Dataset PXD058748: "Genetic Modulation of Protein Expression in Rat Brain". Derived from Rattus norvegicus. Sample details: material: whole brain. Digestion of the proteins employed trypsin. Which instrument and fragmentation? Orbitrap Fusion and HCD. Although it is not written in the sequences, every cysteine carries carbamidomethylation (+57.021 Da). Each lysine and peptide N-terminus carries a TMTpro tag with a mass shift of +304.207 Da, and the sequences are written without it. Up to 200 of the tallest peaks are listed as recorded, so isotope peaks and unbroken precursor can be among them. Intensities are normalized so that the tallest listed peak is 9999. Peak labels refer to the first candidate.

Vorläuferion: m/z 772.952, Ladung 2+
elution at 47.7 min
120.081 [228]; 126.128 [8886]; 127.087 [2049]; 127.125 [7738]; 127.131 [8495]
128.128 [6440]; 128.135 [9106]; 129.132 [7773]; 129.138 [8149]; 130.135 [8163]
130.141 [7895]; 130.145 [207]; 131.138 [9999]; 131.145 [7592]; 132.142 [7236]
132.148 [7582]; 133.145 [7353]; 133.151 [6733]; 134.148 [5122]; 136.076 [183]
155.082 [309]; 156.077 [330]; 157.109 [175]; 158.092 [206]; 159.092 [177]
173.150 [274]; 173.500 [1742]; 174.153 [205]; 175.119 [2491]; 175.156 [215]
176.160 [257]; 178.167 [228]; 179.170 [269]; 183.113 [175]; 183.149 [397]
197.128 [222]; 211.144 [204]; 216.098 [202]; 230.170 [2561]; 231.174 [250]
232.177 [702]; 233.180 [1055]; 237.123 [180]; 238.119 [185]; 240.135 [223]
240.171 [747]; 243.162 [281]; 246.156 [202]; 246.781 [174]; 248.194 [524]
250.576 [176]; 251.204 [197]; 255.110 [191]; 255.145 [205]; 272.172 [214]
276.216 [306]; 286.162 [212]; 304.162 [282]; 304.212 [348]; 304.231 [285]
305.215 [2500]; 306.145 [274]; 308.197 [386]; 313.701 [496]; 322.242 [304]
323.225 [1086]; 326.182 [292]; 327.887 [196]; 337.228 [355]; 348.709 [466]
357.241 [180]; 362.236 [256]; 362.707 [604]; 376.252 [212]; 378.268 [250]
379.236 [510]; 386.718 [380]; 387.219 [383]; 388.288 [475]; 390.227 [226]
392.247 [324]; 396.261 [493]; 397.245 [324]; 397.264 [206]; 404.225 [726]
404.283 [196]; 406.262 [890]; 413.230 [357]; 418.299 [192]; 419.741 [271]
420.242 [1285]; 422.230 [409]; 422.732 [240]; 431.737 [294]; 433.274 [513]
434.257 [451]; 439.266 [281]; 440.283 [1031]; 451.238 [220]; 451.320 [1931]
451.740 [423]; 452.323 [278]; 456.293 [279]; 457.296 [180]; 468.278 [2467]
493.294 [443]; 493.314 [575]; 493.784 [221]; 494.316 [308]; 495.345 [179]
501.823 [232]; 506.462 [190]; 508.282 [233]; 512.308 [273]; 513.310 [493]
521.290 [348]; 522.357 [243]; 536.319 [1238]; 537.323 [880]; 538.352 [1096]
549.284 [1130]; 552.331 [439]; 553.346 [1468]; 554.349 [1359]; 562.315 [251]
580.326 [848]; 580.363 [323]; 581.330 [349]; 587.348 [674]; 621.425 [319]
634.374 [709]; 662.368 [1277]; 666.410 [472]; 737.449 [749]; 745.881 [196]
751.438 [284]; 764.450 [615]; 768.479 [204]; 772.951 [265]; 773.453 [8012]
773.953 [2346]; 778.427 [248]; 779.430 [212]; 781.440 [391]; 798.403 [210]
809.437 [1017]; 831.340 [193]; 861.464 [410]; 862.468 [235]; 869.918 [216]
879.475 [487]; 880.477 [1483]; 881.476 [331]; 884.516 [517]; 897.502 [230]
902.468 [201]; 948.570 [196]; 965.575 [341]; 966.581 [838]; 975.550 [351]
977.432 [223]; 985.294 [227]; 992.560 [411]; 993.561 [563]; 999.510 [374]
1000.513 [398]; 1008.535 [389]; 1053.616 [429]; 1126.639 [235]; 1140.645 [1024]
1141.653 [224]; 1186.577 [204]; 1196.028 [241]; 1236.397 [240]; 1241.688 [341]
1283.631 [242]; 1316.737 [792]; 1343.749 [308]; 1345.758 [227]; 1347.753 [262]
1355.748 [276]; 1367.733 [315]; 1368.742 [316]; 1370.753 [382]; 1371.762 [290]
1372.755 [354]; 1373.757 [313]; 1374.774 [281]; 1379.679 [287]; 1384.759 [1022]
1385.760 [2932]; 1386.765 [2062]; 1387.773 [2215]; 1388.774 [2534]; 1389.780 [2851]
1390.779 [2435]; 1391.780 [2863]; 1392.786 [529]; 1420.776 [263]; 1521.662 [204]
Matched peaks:
| m/z | ion |
|---|---|
| 175.119 | y1 +R |
| 246.156 | y2 +A |
| 456.293 | y4 +PL |
| 553.346 | y5 +P |
| 965.575 | y9 |
| 406.262 | b1 +T |
| 493.294 | b2 +S |
| 580.326 | b3 +S |
| 778.427 | b5 +PT |
| 879.475 | b6 +T |
| 992.560 | b7 +L |
| 157.109 | y1-H2O |
| 158.092 | y1-NH3 |
| 439.266 | y4-NH3 |
| 536.319 | y5-NH3 |
| 562.315 | b3-H2O |
| 861.464 | b6-H2O |
| 378.268 | a1 |
| 552.331 | a3 |
| 772.951 | parent(2+) |
| 305.215 | intact tag |
| 126.128 | tag reporter |
| 127.125 | tag reporter |
| 127.131 | tag reporter |
| 128.128 | tag reporter |
| 128.135 | tag reporter |
| 129.132 | tag reporter |
| 129.138 | tag reporter |
| 130.135 | tag reporter |
| 130.141 | tag reporter |
| 130.145 | tag reporter |
| 131.138 | tag reporter |
| 131.145 | tag reporter |
| 132.142 | tag reporter |
| 132.148 | tag reporter |
| 133.145 | tag reporter |
| 133.151 | tag reporter |
| 134.148 | tag reporter |
| 457.296 | y4+i |
| 537.323 | y5-NH3+i |
| 581.330 | b3+i |
| 779.430 | b5+i |
| 862.468 | b6-H2O+i |
Best hit: TSSPTTLPPLAR
Estimated probability: 0.90
Mods: only the fixed ones | Intensity explained: 60% | Measured neutral mass: 1543.889 Da | Stretches of unproven order: P4-T5, P9-L10
Likely co-fragmented peptide: DEIFAQSK, 2+, precursor 773.44. Ions: y1 451.320, y2 538.352, b2 549.284, b3 662.368, y3 666.410, y4 737.449, b4 809.437, b5 880.477, y5 884.516, b6 1008.535, y7 1126.639